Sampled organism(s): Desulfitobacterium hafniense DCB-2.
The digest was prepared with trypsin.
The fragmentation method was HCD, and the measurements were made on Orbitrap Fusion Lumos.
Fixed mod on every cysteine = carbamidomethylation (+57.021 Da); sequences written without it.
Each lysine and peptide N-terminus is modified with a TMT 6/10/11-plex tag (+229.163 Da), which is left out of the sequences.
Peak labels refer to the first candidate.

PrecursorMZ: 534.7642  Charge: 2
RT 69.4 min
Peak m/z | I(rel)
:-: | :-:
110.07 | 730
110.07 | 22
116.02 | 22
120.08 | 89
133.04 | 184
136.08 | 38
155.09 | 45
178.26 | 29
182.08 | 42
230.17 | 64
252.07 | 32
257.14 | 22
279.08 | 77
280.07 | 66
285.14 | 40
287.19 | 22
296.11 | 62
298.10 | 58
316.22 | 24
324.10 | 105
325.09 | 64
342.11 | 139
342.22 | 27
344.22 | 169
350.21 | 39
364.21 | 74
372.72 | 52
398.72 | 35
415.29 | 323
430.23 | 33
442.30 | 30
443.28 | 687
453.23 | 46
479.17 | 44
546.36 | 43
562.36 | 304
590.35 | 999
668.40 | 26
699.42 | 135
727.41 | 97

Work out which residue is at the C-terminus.
Tyrosine, Y.

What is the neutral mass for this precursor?
It comes to 1067.514 Da, via (m/z − 1.00728) × 2.

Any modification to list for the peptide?
No, there is none to report.

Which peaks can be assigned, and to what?
- y(1) +Y, 182.08
- y(2) +C, 342.11
- y(3) +H, 479.17
- b(1) +G, 287.19
- b(2) +G, 344.22
- b(3) +V, 443.28
- b(4) +F, 590.35
- b(5) +H, 727.41
- b(5)++, 364.21
- y(2)-H2O, 324.10
- a(2), 316.22
- a(3), 415.29
- a(4), 562.36
- a(5), 699.42
- internal FH-CO, 257.14
- internal FH, 285.14
- internal HC, 298.10
- H immonium, 110.07
- F immonium, 120.08
- C(cam) immonium, 133.04
- Y immonium, 136.08
- whole tag, 230.17

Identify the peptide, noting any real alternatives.
GGVFHCY (99%)

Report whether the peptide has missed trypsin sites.
None.

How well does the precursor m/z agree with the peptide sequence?
m/z calculated: 534.7603. Resulting error: +7.2 ppm.

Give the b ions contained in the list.
b1, b2, b3, b4 and b5.